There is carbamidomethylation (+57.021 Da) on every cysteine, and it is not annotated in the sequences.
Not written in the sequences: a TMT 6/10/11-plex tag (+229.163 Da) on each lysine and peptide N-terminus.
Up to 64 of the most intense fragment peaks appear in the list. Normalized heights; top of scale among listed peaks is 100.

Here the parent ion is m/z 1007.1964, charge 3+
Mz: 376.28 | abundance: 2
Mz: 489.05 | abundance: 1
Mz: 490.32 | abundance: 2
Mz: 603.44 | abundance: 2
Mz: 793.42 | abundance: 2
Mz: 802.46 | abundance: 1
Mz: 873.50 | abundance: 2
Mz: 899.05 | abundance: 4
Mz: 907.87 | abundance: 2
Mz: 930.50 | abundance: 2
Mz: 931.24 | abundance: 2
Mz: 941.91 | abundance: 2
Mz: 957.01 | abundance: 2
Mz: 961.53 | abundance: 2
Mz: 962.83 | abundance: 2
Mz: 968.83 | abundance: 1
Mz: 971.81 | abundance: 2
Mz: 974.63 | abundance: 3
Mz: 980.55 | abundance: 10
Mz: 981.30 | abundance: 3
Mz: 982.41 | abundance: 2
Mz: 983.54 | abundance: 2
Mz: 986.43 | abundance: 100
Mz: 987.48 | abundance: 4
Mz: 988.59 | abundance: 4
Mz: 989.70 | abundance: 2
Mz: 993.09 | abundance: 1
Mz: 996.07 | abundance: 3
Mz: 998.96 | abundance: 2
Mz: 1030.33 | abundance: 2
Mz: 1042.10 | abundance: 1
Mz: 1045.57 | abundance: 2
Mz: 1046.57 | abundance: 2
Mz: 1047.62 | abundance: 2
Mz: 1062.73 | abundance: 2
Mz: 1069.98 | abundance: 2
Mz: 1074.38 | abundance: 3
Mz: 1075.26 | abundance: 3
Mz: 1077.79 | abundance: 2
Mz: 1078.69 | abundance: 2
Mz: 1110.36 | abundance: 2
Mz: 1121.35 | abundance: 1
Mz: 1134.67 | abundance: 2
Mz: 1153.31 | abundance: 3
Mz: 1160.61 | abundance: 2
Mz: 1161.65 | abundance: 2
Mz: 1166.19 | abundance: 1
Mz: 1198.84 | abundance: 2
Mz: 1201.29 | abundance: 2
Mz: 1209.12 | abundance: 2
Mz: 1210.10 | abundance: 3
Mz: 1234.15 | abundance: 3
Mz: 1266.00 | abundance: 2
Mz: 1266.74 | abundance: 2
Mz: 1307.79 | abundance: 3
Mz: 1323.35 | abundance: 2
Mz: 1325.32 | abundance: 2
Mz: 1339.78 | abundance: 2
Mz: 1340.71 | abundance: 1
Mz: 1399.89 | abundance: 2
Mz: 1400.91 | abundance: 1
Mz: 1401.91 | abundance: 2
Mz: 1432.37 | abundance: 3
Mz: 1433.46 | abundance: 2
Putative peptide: LFAQLAGDDM(+15.99)EVSATELMNILNK + a sodium ion in place of a proton (+21.982 Da) (site open) (possible, 40%)
Neutral mass: 3018.567 Da
Fragment assignments:
ion	m/z
b10	1307.79
b17(2+)	1030.33

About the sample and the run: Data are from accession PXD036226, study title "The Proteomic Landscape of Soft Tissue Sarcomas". The sample was sourced from Homo sapiens. The sample: material: formalin-fixed paraffin-embedded tumour tissue; clinical group: soft tissue sarcoma; mixed: 10 sarcoma patient samples plus pooled reference; fraction: high-pH fraction 05. The digest was prepared with trypsin. Spectra were acquired by CID fragmentation; the instrument was Orbitrap Fusion Lumos. Expect fragment mass errors of up to 0.5 m/z.